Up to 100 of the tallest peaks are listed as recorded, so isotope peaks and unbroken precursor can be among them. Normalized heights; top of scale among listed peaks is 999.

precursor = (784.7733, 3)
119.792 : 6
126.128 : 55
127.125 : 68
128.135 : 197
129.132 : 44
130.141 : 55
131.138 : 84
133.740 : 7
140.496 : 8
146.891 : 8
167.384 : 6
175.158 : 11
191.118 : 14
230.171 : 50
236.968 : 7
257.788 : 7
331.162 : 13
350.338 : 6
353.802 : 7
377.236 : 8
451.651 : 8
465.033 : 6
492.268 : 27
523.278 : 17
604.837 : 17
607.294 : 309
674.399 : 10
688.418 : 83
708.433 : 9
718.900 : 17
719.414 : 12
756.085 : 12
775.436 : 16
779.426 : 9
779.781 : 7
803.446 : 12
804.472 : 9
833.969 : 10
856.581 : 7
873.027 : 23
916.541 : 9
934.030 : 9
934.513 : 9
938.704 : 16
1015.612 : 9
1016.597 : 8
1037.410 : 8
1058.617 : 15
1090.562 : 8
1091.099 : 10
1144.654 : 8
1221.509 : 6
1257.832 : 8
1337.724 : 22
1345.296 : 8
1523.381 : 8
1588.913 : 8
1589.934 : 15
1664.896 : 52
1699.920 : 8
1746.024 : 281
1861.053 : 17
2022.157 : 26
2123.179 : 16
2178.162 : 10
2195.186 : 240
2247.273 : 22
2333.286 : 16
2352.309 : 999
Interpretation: [+229.1629]-FDDPK[+229.1629]FEVIDK[+229.1629]PQS (prob. 0.99)
Modifications: a TMT 6/10/11-plex tag on the N-terminus, a TMT 6/10/11-plex tag on K5 and a TMT 6/10/11-plex tag on K11; Formula: C100[13C]12H173N20[15N]3O31; Monoisotopic mass: 2351.2981 Da; Explained intensity: 79%; Backbone bonds with an ion: 10 of 13; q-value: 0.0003; From protein: ATP synthase peripheral stalk subunit F6, mitochondrial (Atp5pf, P97450); Observed mass: 2351.298 Da; Residues the ladder does not order: P4-F6, P12-Q13
Labelled peaks: 126.13 reporter, 127.13 reporter, 128.14 reporter, 129.13 reporter, 130.14 reporter, 131.14 reporter, 230.17 cleaved tag, 331.16 y3, 377.24 b1, 492.27 b2, 604.84 b6++, 607.29 b3, 688.42 y4, 718.90 b8++, 775.44 b9++, 803.45 y5, 916.54 y6, 1015.61 y7, 1144.65 y8, 1337.72 b7, 1664.90 b10, 1746.02 y11, 1861.05 y12, 2022.16 b11, 2247.27 b13, 2352.31 precursor

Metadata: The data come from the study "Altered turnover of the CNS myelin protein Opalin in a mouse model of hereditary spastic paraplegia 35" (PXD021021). The sample is from Mus musculus. Recorded for this sample: material: brain myelin; mixed conditions: wild type and FA2H knockout at 6, 13 and 17 months. Digestion: trypsin. The instrument used was LTQ Orbitrap Velos. Fragment peaks have been charge-reduced to 1+ wherever their charge could be determined.